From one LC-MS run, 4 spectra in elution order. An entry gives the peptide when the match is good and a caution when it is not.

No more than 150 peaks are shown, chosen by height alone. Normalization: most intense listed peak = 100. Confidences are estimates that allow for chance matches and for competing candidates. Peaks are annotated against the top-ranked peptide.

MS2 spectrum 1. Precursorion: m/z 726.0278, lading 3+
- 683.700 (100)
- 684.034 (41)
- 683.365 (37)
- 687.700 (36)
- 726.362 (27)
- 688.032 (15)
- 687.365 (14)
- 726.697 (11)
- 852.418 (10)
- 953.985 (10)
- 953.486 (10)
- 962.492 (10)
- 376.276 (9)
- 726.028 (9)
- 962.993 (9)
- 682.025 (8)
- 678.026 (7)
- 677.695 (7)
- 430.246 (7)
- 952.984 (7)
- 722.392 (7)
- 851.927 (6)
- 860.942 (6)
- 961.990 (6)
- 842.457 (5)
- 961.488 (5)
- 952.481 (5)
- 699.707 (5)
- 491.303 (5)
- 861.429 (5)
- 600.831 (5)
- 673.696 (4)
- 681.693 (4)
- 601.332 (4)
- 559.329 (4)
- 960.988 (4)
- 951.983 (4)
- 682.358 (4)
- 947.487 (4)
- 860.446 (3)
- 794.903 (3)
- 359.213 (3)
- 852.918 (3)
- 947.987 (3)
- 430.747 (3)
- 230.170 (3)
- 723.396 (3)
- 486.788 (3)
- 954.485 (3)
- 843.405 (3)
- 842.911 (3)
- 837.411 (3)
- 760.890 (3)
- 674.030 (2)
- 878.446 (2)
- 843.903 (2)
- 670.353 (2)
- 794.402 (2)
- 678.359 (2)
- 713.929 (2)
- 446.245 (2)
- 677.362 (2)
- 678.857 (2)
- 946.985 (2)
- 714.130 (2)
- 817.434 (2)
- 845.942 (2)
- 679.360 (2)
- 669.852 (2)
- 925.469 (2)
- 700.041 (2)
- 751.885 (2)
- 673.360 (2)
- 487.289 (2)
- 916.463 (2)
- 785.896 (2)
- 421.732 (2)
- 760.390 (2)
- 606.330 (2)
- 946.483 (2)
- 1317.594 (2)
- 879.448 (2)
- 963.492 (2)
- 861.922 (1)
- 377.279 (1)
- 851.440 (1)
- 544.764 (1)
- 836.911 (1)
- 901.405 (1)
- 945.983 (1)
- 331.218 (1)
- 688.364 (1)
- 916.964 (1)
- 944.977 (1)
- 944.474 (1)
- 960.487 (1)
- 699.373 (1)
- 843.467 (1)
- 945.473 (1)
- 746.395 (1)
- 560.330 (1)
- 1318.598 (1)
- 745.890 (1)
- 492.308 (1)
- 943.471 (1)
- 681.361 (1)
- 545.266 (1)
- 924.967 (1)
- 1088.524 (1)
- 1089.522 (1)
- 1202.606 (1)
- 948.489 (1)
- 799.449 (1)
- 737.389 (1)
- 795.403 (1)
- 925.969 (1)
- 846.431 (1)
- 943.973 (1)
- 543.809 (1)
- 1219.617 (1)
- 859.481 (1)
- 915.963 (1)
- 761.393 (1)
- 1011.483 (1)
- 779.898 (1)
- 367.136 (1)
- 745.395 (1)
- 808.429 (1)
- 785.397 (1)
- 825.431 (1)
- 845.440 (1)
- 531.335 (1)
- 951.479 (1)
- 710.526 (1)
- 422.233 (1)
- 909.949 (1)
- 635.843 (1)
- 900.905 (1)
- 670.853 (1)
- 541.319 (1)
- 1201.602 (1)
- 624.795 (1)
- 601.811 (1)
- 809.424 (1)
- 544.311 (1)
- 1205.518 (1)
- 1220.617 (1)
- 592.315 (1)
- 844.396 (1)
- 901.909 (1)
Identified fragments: y1 (376.276), y2 (491.303), y3 (606.330), y5 (859.481), y5++ (430.246), y6++ (486.788), y7++ (543.809), y8++ (600.831), b1 (359.213), b2 (446.245), b3 (559.329), b4 (722.392), b9 (1317.594), b13++ (900.905), y5-NH3 (842.457), y5-NH3++ (421.732), y8-NH3++ (592.315), y11-H3PO4++ (760.390), y13-H3PO4++ (860.446), b3-H2O (541.319), b6-H3PO4 (878.446), b9-H3PO4 (1219.617), b12-H3PO4++ (794.402), a1 (331.218), a3 (531.335), precursor+++ (726.028), cleaved tag (230.170), y1 M+1 (377.279), y5-NH3++ M+1 (422.233), y5++ M+1 (430.747), y6++ M+1 (487.289), y2 M+1 (492.308), y7++ M+1 (544.311), b3 M+1 (560.330), y8++ M+1 (601.332), b4 M+1 (723.396), y11-H3PO4++ M+1 (760.890), y11-H3PO4++ M+2 (761.393), b12-H3PO4++ M+1 (794.903), b12-H3PO4++ M+2 (795.403), y5-NH3 M+1 (843.467), y13-H3PO4++ M+1 (860.942), b6-H3PO4 M+1 (879.448), b13++ M+1 (901.405), b13++ M+2 (901.909), b9-H3PO4 M+1 (1220.617), b9 M+1 (1318.598)
Sequence: [TMT6plex]-ESLYS[Phospho]SNNLPRDDK[TMT6plex]
Assignment confidence: 50%
Alternatives: [TMT6plex]-ESLYSS[Phospho]NNLPRDDK[TMT6plex] 50%
From protein: RAVE complex protein Rav1 C-terminal domain-containing protein (PF3D7_0804500, A0A143ZZV5) | Position in protein: 2061-2074

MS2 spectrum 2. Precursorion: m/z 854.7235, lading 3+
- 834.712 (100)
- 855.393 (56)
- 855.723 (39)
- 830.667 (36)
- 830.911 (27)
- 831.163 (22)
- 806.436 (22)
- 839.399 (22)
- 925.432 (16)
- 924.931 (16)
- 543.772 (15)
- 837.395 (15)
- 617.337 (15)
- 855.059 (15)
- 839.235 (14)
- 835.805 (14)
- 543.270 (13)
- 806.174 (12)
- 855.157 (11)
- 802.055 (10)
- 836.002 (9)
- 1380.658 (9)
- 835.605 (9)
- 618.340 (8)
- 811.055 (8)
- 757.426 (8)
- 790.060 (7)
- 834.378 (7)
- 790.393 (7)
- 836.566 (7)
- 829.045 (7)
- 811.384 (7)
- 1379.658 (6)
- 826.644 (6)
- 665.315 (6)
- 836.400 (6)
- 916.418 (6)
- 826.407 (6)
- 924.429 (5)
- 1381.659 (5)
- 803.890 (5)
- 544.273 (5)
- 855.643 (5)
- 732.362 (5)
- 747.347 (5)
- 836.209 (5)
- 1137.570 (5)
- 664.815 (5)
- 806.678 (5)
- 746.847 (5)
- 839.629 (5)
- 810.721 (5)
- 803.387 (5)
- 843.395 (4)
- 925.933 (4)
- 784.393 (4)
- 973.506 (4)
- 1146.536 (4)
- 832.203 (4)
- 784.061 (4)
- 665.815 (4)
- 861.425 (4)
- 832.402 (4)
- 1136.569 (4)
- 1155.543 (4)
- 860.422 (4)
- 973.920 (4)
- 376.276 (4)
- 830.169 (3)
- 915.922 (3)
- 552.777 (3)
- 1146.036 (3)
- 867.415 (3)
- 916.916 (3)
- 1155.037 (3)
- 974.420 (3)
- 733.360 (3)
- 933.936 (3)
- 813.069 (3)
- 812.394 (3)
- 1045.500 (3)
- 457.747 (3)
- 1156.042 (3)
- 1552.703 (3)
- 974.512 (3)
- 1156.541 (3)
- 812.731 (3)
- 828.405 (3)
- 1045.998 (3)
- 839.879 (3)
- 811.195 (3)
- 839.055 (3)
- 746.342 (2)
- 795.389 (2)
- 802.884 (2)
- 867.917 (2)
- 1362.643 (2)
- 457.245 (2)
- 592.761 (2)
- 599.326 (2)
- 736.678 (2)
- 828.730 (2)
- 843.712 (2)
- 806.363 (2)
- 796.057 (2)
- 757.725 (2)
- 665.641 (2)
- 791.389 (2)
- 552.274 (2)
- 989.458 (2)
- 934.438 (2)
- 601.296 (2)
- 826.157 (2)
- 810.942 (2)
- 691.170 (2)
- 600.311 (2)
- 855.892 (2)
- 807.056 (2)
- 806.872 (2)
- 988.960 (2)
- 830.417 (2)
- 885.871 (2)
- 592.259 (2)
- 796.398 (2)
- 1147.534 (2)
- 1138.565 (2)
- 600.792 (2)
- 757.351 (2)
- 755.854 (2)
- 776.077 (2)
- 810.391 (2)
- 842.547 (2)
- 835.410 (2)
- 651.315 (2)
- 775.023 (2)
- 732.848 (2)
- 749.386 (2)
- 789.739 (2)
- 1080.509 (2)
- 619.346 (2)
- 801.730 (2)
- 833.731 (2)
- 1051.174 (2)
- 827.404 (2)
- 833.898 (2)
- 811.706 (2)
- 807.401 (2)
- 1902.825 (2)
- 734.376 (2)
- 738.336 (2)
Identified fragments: y5 (617.337), y6 (732.362), y7 (860.422), y8 (973.506), y9 (1136.569), y11 (1379.658), b8++ (592.259), y5-H2O (599.326), y5-NH3 (600.311), y7-NH3 (843.395), b6-H3PO4++ (457.245), b8-H3PO4++ (543.270), b10-H3PO4++ (664.815), b11-H3PO4++ (746.342), b12-H3PO4++ (802.884), b14-H3PO4++ (924.429), b6-H3PO4++ M+1 (457.747), b8-H3PO4++ M+1 (543.772), b8-H3PO4++ M+2 (544.273), b8++ M+1 (592.761), y5 M+1 (618.340), y5 M+2 (619.346), b10-H3PO4++ M+1 (665.315), b10-H3PO4++ M+2 (665.815), y6 M+1 (733.360), b12-H3PO4++ M+1 (803.387), b12-H3PO4++ M+2 (803.890), y7 M+1 (861.425), y8 M+1 (974.512), y9 M+1 (1137.570), y9 M+2 (1138.565), y11 M+1 (1380.658), y11 M+2 (1381.659)
Sequence: [TMT6plex]-SRSHFS[Phospho]GDNEYIQDQLSNR
Assignment confidence: 80%
Alternatives: another sequence or form 20%

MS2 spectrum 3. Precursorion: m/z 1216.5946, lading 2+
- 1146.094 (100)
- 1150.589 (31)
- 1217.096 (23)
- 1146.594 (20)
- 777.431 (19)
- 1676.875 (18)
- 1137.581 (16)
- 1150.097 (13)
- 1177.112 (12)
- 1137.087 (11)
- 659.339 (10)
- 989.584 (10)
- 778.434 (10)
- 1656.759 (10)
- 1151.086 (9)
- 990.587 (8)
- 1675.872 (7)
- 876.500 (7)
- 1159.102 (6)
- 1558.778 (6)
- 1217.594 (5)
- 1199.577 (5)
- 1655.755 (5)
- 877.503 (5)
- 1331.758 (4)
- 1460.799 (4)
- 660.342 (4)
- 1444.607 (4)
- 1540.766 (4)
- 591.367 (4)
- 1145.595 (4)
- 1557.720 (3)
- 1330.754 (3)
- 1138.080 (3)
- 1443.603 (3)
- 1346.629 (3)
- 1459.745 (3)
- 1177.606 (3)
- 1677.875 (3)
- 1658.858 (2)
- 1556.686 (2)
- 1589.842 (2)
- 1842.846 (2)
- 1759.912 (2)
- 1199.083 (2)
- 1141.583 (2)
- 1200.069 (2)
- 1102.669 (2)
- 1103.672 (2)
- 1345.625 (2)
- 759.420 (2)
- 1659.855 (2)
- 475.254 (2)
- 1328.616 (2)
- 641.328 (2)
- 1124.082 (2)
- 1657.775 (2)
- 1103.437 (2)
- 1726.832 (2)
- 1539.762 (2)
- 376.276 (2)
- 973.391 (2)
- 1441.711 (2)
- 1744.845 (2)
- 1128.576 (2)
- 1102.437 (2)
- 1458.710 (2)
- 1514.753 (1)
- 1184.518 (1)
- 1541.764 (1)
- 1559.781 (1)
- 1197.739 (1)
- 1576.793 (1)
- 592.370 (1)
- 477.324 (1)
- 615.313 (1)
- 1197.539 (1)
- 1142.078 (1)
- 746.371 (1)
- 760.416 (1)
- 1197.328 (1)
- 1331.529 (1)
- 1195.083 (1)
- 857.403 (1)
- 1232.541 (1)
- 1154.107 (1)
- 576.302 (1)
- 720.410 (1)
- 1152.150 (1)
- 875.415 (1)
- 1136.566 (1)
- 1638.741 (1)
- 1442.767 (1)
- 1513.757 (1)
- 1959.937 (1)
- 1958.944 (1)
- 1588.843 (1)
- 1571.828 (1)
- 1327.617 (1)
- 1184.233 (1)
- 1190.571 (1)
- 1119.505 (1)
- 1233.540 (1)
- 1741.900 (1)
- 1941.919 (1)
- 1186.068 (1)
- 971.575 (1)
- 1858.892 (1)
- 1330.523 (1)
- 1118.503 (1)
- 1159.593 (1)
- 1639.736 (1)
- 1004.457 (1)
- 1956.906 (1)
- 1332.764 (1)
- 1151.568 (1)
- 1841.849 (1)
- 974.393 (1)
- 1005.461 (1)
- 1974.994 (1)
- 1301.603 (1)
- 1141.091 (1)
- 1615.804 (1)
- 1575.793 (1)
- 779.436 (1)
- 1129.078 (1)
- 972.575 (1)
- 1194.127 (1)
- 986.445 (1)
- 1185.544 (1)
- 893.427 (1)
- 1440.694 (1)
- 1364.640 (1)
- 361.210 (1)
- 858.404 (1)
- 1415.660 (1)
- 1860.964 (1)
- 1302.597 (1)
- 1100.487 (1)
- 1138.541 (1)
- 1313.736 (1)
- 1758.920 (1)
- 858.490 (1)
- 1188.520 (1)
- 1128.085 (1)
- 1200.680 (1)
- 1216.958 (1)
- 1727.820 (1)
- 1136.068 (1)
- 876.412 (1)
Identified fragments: y1 (376.276), y2 (477.324), y3 (591.367), y4 (720.410), y5 (777.431), y6 (876.500), y7 (989.584), y8 (1102.669), y10 (1330.754), y12 (1588.843), y13 (1675.872), b1 (361.210), b2 (475.254), b3 (576.302), b6 (973.391), b7 (1102.437), b9 (1330.523), b10 (1443.603), b11 (1556.686), b12 (1655.755), y5-H2O (759.420), y6-H2O (858.490), y7-H2O (971.575), y10-NH3 (1313.736), y11-NH3 (1442.767), y13-NH3 (1658.858), y14-H3PO4 (1758.920), b4-H3PO4 (659.339), b5-H3PO4 (746.371), b6-H3PO4 (875.415), b7-H3PO4 (1004.457), b8-H3PO4 (1118.503), b9-H3PO4 (1232.541), b10-H3PO4 (1345.625), b11-H3PO4 (1458.710), b12-NH3 (1638.741), b16-H3PO4 (1958.944), y3 M+1 (592.370), b4-H3PO4 M+1 (660.342), y5 M+1 (778.434), y5 M+2 (779.436), b6-H3PO4 M+1 (876.412), y6 M+1 (877.503), y7-H2O M+1 (972.575), b6 M+1 (974.393), y7 M+1 (990.587), b7-H3PO4 M+1 (1005.461), b7 M+1 (1103.437), y8 M+1 (1103.672), b8-H3PO4 M+1 (1119.505), b9-H3PO4 M+1 (1233.540), b9 M+1 (1331.529), y10 M+1 (1331.758), y10 M+2 (1332.764), b10-H3PO4 M+1 (1346.629), b10 M+1 (1444.607), b12-NH3 M+1 (1639.736), y13-NH3 M+1 (1659.855), b16-H3PO4 M+1 (1959.937)
Sequence: [TMT6plex]-MNTT[Phospho]SEENNILVGENTK[TMT6plex]
Assignment confidence: 90%
Alternatives: [TMT6plex]-MNTTS[Phospho]EENNILVGENTK[TMT6plex] 5%
Theoretical neutral mass: 2431.1708 Da | From protein: Uncharacterized protein (PF3D7_1025900, A0A143ZYA5) | Position in protein: 1087-1103

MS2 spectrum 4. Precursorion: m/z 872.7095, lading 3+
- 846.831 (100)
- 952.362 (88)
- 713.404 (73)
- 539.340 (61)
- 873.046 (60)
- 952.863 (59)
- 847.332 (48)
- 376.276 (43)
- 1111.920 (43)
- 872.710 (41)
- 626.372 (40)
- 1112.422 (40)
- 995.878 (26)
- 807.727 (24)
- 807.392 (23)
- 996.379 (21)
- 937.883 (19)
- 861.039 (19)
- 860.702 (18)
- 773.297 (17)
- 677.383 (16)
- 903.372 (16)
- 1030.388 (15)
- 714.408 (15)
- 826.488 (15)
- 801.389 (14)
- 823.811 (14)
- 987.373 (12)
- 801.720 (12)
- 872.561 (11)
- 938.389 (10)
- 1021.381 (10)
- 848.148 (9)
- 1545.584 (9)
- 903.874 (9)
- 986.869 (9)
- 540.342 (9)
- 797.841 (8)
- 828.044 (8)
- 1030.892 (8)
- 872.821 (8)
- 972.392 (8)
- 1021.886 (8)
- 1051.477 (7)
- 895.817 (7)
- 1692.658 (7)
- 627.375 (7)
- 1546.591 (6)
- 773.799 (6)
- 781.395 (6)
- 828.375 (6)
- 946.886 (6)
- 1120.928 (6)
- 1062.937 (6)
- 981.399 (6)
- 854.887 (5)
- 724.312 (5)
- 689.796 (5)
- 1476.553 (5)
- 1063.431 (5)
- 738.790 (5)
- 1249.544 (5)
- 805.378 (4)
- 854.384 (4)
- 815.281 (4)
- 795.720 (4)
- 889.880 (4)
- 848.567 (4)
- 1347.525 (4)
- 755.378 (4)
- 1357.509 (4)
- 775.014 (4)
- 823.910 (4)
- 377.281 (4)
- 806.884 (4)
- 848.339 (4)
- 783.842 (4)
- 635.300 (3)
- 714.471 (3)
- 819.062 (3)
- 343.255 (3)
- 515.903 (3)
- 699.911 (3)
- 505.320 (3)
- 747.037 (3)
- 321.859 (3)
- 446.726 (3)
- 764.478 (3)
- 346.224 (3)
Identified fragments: y1 (376.276), y2 (539.340), y3 (626.372), y4 (713.404), y5 (826.488), y8++ (635.300), b1 (343.255), b7 (1051.477), b9 (1347.525), b10 (1476.553), b9-H3PO4 (1249.544), b11-H3PO4 (1545.584), b12-H3PO4 (1692.658), precursor+++ (872.710), y1 M+1 (377.281), y2 M+1 (540.342), y3 M+1 (627.375), y4 M+1 (714.408), precursor+++ M+1 (873.046), b11-H3PO4 M+1 (1546.591)
Sequence: [TMT6plex]-IFSDDDES[Phospho]EES[Phospho]FLSSYK[TMT6plex]
Assignment confidence: 95%
Alternatives: n/a
Theoretical neutral mass: 2615.1011 Da | From protein: MCL1 domain-containing protein, putative (PF3D7_1305000, Q8IER6) | Position in protein: 557-573

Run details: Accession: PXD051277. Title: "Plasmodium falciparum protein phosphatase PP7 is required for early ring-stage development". This sample is of Plasmodium falciparum 3D7 origin. Conditions of this sample: strain: 3D7 DiCre PP7-HA:loxP; material: schizonts (saponin-lysed parasite pellet); medium: RPMI 1640 with Albumax II in human erythrocytes; extract: SMOAC phosphopeptide enrichment, basic reversed-phase fractionation; tmt channels: vehicle (DMSO) vs rapamycin-induced PP7 disruption, 5 each; fraction: fraction 4. Proteins were cut into peptides with trypsin. Fragment spectra were generated by CID and measured on Orbitrap Eclipse.